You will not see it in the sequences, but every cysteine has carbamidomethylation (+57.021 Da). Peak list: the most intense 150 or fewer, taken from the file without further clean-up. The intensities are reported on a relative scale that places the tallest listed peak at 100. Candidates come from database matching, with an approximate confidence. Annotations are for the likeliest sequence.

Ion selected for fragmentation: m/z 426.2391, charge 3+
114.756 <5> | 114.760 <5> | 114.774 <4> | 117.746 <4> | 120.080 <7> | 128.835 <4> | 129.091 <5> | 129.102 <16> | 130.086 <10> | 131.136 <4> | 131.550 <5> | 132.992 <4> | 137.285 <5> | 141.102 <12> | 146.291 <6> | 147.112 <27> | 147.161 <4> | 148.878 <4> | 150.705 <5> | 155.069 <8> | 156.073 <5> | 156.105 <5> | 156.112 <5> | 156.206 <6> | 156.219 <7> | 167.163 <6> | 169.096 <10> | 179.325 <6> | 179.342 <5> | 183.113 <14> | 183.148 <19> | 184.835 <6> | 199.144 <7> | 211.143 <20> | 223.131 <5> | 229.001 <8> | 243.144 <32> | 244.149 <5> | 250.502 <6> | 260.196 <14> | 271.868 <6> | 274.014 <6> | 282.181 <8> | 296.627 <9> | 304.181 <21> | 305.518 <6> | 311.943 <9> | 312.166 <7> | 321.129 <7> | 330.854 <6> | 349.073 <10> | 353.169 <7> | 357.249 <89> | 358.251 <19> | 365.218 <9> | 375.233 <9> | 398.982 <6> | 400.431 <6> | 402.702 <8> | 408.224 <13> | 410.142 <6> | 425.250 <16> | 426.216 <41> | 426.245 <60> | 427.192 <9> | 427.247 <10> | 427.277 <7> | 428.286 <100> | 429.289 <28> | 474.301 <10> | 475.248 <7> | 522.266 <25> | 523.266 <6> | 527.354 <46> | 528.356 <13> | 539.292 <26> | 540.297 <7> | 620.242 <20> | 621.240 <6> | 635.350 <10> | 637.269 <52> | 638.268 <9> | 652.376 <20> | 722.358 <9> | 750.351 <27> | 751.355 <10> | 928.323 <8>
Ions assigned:
y1 147.112
y2 260.196
y3 357.249
y4 428.286
y5 527.354
b2 243.144
b3 410.142
b5 637.269
b6 750.351
y1-H2O 129.102
y1-NH3 130.086
b3-H3PO4 312.166
b5-H3PO4 539.292
b5-NH3 620.242
b6-H3PO4 652.376
a6 722.358
AP-CO internal 141.102
AP internal 169.096
PL-CO internal 183.148
PL internal 211.143
APL internal 282.181
b2 isotope 244.149
y3 isotope 358.251
y4 isotope 429.289
y5 isotope 528.356
b5-H3PO4 isotope 540.297
b5-NH3 isotope 621.240
b5 isotope 638.268
b6 isotope 751.355
Suggested sequence: KNS[+79.9663]LNIVAPLK
ID confidence: high, 99%
Modifications: phosphorylation on S3
Formula: C54H98N15O18P
Precursor error: +0.2 ppm
Cleavages seen: 8 of 10
Residues whose order the peaks leave open: K1-N2, L4-N5

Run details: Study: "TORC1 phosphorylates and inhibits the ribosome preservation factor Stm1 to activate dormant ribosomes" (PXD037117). Species listed for the study: Saccharomyces cerevisiae and Homo sapiens. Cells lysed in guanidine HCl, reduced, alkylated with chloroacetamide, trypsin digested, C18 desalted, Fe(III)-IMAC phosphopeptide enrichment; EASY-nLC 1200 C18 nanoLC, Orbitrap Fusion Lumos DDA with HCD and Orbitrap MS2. Conditions of this sample: extract: phosphopeptides (Fe(III)-IMAC enrichment). Instrument | Orbitrap Fusion Lumos.